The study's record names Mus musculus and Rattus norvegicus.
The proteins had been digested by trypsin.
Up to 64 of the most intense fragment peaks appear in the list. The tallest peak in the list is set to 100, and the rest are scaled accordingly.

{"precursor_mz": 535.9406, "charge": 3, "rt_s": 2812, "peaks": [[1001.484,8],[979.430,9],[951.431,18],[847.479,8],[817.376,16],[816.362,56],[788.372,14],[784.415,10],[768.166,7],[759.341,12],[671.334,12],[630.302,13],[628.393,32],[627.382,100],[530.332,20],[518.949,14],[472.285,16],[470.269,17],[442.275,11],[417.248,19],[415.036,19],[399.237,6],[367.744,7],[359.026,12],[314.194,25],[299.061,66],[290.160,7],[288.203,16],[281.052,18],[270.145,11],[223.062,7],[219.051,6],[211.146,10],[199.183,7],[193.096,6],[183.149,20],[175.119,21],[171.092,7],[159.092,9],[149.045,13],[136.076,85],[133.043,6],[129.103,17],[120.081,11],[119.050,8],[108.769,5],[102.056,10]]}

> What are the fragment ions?
175.119 = y1, 288.203 = y2, 417.248 = y3, 530.332 = y4, 627.382 = y5, 314.194 = y5++, 847.479 = y7, 399.237 = b3, 470.269 = b4, 630.302 = b5, 759.341 = b6, 816.362 = b7, 979.430 = b8, 442.275 = a4, 788.372 = a7, 951.431 = a8, 183.149 = int(PI-CO), 211.146 = int(PI), 102.056 = immonium E, 133.043 = immonium C(cam), 136.076 = immonium Y

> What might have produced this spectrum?
#1 RELAC[+57.0215]EGYPIELR: very strong, 99%

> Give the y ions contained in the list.
y1, y2, y3, y4, y5 and y7.

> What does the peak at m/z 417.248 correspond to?
The ion y3 accounts for m/z 417.248: the last 3 residues (ELR), charge 1+.

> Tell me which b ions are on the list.
b3, b4, b5, b6, b7 and b8.

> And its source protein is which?
Adhesion G protein-coupled receptor L1 (Adgrl1, Q80TR1, Mus musculus), residues 37 to 49 (other genes whose proteins hold it: 1).